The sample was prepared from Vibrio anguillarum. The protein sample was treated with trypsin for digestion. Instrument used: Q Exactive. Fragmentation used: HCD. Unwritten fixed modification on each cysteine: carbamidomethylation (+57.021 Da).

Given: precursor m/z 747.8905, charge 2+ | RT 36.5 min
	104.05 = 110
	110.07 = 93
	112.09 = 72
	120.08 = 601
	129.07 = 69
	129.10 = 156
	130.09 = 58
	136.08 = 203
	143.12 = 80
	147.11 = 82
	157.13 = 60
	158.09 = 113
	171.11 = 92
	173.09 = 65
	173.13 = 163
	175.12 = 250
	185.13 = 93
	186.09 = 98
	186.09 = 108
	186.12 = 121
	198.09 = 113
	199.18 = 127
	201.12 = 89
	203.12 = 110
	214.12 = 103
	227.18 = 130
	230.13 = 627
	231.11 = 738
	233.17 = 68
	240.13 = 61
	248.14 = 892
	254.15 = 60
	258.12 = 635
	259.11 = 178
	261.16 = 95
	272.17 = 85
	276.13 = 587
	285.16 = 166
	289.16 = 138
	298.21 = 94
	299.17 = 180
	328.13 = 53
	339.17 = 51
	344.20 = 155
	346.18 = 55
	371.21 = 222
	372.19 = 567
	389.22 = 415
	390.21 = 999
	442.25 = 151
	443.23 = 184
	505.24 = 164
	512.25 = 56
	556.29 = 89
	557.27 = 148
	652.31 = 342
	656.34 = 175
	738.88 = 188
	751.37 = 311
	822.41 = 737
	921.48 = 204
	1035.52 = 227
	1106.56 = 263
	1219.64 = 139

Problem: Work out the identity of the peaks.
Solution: immonium R-NH3 112.09 | immonium F 120.08 | internal VA-CO 143.12 | internal LA-CO 157.13 | y1-NH3 158.09 | internal VA 171.11 | y1 175.12 | internal LA 185.13 | internal AN 186.09 | internal NV-CO 186.12 | internal NV 214.12 | internal FL-CO 233.17 | a2 248.14 | b2-H2O 258.12 | b2-NH3 259.11 | internal FL 261.16 | b2 276.13 | internal ANV 285.16 | y3 289.16 | internal LAN 299.17 | b3-H2O 371.21 | b3-NH3 372.19 | b3 389.22 | y4 390.21 | b4-H2O 442.25 | b4-NH3 443.23 | y5 505.24 | b5-H2O 556.29 | b5-NH3 557.27 | y6 652.31 | b6-NH3 656.34 | prec-H2O++ 738.88 | y7 751.37 | y8 822.41 | y9 921.48 | y10 1035.52 | y11 1106.56 | y12 1219.64

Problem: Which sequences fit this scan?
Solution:
* QFLANVAVFDTGGR - 99%

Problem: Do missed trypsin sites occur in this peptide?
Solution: None present.